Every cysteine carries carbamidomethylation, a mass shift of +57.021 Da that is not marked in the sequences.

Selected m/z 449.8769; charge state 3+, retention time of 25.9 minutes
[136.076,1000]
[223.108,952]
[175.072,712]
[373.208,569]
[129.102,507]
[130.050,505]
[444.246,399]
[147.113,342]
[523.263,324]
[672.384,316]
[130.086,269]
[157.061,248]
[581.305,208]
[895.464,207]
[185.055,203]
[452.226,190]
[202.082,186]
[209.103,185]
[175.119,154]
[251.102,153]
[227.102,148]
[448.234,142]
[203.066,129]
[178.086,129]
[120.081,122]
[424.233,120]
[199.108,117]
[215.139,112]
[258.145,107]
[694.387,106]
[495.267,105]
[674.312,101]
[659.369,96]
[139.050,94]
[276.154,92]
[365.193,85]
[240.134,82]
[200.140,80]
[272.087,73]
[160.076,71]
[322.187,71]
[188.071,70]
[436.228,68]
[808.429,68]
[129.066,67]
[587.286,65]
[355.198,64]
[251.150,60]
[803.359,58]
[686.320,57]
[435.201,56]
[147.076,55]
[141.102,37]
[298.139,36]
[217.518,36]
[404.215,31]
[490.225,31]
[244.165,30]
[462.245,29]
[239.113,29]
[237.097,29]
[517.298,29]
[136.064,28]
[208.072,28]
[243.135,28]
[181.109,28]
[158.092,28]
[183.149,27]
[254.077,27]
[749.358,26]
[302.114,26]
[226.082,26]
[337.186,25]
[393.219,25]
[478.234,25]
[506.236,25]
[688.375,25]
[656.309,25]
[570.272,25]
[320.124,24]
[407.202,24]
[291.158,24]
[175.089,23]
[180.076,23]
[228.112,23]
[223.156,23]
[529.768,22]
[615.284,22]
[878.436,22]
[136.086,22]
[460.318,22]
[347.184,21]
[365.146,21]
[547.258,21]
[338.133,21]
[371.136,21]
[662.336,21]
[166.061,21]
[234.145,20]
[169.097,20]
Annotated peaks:
147.113	y1
276.154	y2
373.208	y3
444.246	y4
581.305	y5
291.158	y5^2
694.387	y6
808.429	y7
895.464	y8
448.234	y8^2
529.768	y9^2
203.066	b2
129.102	y1-H2O
130.086	y1-NH3
258.145	y2-H2O
355.198	y3-H2O
878.436	y8-NH3
185.055	b2-H2O
272.087	b3-H2O
175.072	a2
674.312	prec^2
141.102	internal-AP-CO
169.097	internal-AP
181.109	internal-HA-CO
199.108	internal-PE-CO
202.082	internal-SN
209.103	internal-HA
223.108	internal-SY-CO
223.156	internal-LH-CO
227.102	internal-PE
251.102	internal-SY
251.150	internal-LH
298.139	internal-APE
320.124	internal-SSY-H2O
322.187	internal-LHA
338.133	internal-SSY
365.146	internal-YSN
365.193	internal-NLH
435.201	internal-HAPE
436.228	internal-NLHA
452.226	internal-SNLH
478.234	internal-YSNL
136.076	imm. Y
Rank 1: DSSYSNLHAPEK (confidence 0.99)
Mods: none
Monoisotopic mass: 1346.6103 Da
Intensity explained: 67%
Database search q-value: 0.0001
Measured neutral mass: 1346.609 Da

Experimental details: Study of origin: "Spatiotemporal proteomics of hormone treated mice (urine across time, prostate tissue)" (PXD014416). The sample is from Mus musculus. Conditions of this sample: material: prostate; treatment: untreated; time: 8 weeks. Proteins were subjected to digestion with trypsin. Instrument and fragmentation method: Q Exactive, HCD.